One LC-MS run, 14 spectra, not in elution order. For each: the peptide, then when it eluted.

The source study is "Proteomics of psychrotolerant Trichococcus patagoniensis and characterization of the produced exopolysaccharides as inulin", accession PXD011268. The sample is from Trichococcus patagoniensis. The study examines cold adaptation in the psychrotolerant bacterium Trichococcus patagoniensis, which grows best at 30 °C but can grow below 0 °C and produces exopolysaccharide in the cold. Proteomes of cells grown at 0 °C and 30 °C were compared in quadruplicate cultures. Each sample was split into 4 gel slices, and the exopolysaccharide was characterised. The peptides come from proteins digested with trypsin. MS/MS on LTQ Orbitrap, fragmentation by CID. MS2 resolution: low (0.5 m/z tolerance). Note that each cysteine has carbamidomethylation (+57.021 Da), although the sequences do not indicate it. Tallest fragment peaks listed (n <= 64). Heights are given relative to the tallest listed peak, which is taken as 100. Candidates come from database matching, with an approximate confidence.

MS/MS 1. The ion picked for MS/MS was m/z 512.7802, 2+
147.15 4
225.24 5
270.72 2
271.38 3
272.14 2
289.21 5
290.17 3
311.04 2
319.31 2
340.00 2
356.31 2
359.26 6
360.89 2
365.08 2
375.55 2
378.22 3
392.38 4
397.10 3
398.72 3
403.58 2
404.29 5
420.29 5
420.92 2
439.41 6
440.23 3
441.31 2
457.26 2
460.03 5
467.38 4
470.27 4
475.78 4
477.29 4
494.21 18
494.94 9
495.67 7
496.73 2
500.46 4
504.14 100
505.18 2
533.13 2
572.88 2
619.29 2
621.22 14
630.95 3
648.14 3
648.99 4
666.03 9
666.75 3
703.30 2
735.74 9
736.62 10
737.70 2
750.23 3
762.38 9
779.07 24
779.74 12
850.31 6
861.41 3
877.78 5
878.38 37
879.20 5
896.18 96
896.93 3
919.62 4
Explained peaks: {"147.15": "y1", "289.21": "b2", "359.26": "y3", "404.29": "b3", "504.14": "prec-H2O²⁺", "621.22": "y5", "666.03": "b5", "736.62": "y6", "737.70": "y6 isotope", "762.38": "b6-NH3", "861.41": "b7-NH3", "878.38": "b7", "879.20": "b7 isotope", "896.18": "y7"}
Likeliest peptide: KCDYVLVK (confident)
RT (min): 18.2

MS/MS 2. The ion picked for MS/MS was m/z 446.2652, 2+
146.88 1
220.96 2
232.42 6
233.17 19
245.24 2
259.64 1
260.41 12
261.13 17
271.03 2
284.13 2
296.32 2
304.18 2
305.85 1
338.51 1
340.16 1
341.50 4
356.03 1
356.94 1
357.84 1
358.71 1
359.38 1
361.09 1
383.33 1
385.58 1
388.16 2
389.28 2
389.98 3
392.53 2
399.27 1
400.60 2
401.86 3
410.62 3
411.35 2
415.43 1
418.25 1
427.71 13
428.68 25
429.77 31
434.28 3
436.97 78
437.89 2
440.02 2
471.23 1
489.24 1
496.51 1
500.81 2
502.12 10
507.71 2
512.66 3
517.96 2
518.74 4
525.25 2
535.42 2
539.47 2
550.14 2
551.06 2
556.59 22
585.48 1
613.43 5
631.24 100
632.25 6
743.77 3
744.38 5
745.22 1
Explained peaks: {"233.17": "a2", "260.41": "y2", "261.13": "b2", "389.28": "y3", "389.98": "b3", "436.97": "prec-H2O²⁺", "502.12": "y4", "613.43": "y5-H2O", "631.24": "y5", "744.38": "y6", "745.22": "y6 isotope"}
Likeliest peptide: FIELELK (confident)
RT (min): 35.0

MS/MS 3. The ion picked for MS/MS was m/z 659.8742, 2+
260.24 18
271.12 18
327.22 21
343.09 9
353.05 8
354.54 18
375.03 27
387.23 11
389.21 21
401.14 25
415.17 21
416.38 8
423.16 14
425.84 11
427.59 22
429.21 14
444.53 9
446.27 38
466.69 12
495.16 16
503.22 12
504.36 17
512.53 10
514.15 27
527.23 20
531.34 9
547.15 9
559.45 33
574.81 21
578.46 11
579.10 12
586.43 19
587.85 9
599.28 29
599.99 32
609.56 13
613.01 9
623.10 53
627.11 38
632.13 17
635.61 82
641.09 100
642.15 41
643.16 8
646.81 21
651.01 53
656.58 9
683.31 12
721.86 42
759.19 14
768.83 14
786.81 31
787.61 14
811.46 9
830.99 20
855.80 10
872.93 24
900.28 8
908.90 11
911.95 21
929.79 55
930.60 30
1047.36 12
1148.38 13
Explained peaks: {"389.21": "y3", "401.14": "b4-H2O", "429.21": "y4-NH3", "446.27": "y4", "504.36": "a5", "559.45": "y5", "651.01": "prec-H2O²⁺"}
Likeliest peptide: GITFLDLLGNQK (confident)
RT (min): 50.3

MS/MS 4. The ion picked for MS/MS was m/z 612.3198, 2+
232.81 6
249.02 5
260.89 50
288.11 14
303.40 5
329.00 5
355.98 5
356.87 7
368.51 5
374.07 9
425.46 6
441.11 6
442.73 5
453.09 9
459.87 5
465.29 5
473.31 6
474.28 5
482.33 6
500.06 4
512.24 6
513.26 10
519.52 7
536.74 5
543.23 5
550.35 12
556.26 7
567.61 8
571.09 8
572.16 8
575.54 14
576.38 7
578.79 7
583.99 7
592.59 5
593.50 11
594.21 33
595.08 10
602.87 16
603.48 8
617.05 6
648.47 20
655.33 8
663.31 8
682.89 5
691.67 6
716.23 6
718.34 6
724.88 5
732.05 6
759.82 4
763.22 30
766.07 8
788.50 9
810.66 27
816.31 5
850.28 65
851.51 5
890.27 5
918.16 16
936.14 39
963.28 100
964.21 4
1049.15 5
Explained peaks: {"260.89": "b2", "288.11": "y2", "355.98": "b3-H2O", "374.07": "b3", "543.23": "y5-H2O", "663.31": "b6", "763.22": "y7", "850.28": "y8", "918.16": "b9-H2O", "936.14": "b9", "963.28": "y9", "964.21": "y9 isotope"}
Likeliest peptide: LFLSDSSADIR (confident)
RT (min): 30.7

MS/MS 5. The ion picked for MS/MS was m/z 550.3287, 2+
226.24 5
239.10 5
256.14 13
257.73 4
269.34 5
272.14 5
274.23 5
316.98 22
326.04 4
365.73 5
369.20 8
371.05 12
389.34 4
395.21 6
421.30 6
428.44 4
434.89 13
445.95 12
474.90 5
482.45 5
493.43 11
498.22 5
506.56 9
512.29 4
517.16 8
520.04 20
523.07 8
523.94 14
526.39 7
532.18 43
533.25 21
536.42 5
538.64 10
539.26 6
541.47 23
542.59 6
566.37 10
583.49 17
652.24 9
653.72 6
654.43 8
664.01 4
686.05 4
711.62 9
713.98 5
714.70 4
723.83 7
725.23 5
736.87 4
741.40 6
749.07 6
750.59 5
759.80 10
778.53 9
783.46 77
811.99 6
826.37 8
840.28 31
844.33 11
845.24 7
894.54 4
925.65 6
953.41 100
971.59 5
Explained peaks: {"239.10": "b2-NH3", "256.14": "b2", "316.98": "y3", "371.05": "b3", "445.95": "y4", "517.16": "y5", "541.47": "prec-H2O²⁺", "654.43": "b6", "783.46": "b7", "826.37": "y8-H2O", "840.28": "b8", "844.33": "y8", "845.24": "y8 isotope", "953.41": "b9"}
Likeliest peptide: VRDIVAEGLK (confident)
RT (min): 20.6

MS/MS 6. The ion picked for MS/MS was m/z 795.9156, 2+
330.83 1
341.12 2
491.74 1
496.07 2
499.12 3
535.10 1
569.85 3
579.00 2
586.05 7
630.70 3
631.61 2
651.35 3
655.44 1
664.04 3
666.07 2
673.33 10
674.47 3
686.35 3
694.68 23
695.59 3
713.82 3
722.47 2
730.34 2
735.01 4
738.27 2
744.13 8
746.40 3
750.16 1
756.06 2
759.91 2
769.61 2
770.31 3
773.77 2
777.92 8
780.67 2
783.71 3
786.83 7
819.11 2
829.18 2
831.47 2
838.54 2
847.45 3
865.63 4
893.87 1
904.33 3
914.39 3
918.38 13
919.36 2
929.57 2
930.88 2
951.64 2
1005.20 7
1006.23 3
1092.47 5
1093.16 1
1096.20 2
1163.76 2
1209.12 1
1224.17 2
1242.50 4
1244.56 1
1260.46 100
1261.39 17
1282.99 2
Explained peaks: {"499.12": "b5", "586.05": "b6", "630.70": "y13²⁺", "673.33": "y6 or b7", "694.68": "y14²⁺", "744.13": "y7", "786.83": "prec-H2O²⁺", "847.45": "b9", "918.38": "y9 or b10", "1092.47": "y11", "1242.50": "y13-H2O", "1260.46": "y13", "1261.39": "y13 isotope"}
Likeliest peptide: MAKPASSSSAPTQTVK (confident)
RT (min): 9.2

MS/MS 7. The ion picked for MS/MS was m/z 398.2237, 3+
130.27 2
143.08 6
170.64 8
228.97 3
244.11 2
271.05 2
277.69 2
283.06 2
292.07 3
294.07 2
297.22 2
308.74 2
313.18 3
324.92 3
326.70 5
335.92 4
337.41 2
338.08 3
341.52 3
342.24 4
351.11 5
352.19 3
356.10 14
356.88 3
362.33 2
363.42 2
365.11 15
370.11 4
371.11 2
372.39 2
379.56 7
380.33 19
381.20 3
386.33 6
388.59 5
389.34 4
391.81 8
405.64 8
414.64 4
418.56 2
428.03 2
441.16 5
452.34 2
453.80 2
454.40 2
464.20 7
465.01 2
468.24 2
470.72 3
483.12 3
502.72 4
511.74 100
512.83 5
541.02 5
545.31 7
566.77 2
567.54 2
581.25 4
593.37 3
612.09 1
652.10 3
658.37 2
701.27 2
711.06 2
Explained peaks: {"143.08": "a2", "356.10": "b6-H2O²⁺", "365.11": "y3", "464.20": "y4", "465.01": "y4 isotope", "511.74": "y8²⁺", "593.37": "y5"}
Likeliest peptide: GLSRWEVAFK (confident)
RT (min): 32.3

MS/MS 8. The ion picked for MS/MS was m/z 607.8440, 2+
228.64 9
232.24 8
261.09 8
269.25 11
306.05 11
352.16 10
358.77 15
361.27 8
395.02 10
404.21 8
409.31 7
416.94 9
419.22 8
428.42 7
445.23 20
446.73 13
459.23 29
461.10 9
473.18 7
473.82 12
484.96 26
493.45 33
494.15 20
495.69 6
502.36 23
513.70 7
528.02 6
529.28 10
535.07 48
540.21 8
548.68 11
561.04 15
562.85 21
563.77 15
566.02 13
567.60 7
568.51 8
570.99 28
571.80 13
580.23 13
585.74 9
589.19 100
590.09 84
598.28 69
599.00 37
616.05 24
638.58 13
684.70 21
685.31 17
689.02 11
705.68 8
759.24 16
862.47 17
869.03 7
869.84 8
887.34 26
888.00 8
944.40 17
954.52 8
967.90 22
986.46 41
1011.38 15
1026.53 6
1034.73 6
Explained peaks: {"261.09": "y3", "493.45": "y10²⁺", "502.36": "y5", "599.00": "prec-H2O²⁺", "616.05": "y6", "887.34": "y9", "954.52": "b9", "986.46": "y10", "1011.38": "b10"}
Likeliest peptide: DIVGTLNQLGGK (probable)
RT (min): 35.7

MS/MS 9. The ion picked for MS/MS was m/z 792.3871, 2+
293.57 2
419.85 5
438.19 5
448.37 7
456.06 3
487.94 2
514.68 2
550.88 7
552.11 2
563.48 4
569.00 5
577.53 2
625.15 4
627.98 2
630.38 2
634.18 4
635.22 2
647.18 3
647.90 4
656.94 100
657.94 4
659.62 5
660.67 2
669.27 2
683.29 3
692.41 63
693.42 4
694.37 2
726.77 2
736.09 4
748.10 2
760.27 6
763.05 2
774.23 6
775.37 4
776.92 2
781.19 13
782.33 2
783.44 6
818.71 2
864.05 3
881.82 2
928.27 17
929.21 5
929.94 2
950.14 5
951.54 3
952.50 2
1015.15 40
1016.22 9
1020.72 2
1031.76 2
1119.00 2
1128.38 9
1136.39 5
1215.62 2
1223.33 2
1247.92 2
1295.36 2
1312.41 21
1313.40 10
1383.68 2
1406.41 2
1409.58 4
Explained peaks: {"438.19": "b5-H2O", "456.06": "b5", "634.18": "y5", "635.22": "y5 isotope", "656.94": "y11²⁺", "692.41": "y12²⁺", "781.19": "y6", "782.33": "y6 isotope", "783.44": "prec-H2O²⁺", "928.27": "y7", "929.21": "y7 isotope", "1015.15": "y8", "1016.22": "y8 isotope", "1128.38": "y9", "1136.39": "b11", "1312.41": "y11", "1313.40": "y11 isotope", "1409.58": "b13"}
Likeliest peptide: ISAPSLSFM[Oxidation]ADSWR (confident)
RT (min): 38.4

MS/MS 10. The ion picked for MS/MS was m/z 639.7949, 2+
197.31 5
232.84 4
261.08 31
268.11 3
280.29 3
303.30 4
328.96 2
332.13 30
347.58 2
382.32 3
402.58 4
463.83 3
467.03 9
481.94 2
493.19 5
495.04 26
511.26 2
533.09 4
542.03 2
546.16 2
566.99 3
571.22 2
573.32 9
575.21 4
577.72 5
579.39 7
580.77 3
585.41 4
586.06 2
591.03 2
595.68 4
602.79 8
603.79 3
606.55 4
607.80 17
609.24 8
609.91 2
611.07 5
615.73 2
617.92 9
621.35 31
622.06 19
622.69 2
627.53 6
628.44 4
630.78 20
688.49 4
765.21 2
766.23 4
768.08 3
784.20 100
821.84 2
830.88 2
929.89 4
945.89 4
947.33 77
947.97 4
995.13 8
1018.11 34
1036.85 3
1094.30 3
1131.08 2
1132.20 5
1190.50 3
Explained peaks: {"232.84": "a2", "261.08": "b2", "332.13": "b3", "467.03": "a4", "495.04": "b4", "573.32": "y5", "630.78": "prec-H2O²⁺", "766.23": "y7-H2O", "784.20": "y7", "947.33": "y8", "1018.11": "y9"}
Likeliest peptide: M[Oxidation]LAYPNSTTHQ (confident)
RT (min): 15.5

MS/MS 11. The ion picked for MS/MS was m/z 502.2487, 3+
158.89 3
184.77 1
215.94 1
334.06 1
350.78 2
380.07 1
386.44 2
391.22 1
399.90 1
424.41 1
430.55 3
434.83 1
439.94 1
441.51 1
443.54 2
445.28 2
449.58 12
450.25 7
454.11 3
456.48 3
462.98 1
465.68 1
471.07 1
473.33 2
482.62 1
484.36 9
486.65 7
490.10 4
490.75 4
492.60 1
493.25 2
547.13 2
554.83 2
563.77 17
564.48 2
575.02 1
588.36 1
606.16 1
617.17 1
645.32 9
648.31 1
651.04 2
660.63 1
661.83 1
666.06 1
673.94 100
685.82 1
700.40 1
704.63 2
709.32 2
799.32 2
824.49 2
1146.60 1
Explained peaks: {"158.89": "b2", "430.55": "y10³⁺", "449.58": "y11³⁺", "450.25": "y7²⁺", "490.10": "b5-NH3", "490.75": "y8-H2O²⁺", "554.83": "y9-H2O²⁺", "563.77": "y9²⁺", "645.32": "y10²⁺", "673.94": "y11²⁺"}
Likeliest peptide: SAGYQVNTTHRDR (confident)
RT (min): 8.6

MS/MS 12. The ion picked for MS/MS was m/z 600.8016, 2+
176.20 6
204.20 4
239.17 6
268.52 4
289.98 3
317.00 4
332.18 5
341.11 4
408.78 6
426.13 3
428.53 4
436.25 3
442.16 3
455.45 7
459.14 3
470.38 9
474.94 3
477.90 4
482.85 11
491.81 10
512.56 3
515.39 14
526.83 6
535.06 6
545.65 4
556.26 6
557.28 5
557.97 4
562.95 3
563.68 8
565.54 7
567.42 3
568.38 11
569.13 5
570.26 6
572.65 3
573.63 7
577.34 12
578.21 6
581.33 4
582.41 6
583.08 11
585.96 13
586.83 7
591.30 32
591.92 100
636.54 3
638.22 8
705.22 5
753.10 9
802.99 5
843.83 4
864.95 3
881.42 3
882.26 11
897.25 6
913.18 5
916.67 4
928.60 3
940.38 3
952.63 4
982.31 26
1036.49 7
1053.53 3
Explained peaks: {"482.85": "y9-H2O²⁺", "491.81": "y9²⁺", "591.92": "prec-H2O²⁺", "638.22": "y6", "753.10": "y7", "881.42": "y8", "882.26": "b8", "982.31": "y9", "1053.53": "y10"}
Likeliest peptide: FATQDYGVATK (confident)
RT (min): 19.1

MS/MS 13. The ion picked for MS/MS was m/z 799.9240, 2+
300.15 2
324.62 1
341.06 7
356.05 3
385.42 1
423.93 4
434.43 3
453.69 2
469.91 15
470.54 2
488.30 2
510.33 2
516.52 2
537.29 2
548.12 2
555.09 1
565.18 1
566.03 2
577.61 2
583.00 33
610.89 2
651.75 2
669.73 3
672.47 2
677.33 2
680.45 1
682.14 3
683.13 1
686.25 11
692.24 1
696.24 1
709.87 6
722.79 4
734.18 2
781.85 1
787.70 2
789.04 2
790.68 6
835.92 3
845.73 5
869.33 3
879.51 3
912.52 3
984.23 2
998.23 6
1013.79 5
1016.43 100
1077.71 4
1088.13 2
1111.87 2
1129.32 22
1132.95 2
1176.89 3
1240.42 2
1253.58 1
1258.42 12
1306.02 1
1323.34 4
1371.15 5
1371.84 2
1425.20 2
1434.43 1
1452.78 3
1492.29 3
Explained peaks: {"341.06": "b3", "469.91": "b4", "566.03": "b5-NH3", "583.00": "b5", "686.25": "y12²⁺", "789.04": "y7-NH3", "790.68": "prec-H2O²⁺", "998.23": "y9-H2O", "1016.43": "y9", "1129.32": "y10", "1240.42": "y11-H2O", "1258.42": "y11", "1323.34": "b12"}
Likeliest peptide: NIIEIPLSDAEQEK (confident)
RT (min): 35.8

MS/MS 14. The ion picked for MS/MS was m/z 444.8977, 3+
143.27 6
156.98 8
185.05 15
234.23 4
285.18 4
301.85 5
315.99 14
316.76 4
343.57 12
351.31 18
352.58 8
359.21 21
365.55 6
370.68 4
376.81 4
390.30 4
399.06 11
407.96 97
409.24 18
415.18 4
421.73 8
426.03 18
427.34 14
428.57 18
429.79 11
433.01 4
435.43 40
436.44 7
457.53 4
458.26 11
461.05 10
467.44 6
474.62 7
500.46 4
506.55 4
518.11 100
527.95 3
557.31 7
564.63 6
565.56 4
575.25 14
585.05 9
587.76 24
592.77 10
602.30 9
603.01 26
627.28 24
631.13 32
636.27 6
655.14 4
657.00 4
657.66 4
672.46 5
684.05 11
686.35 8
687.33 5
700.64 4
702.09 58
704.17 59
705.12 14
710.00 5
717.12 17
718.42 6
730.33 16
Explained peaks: {"315.99": "y3-NH3 or y6²⁺", "365.55": "y7²⁺", "399.06": "b9-H2O²⁺", "407.96": "b9²⁺", "461.05": "y4", "518.11": "y5", "587.76": "y12²⁺", "603.01": "b7", "631.13": "y6", "702.09": "b8", "730.33": "y7"}
Likeliest peptide: SAGTSAQVLGQEGK (confident)
RT (min): 14.7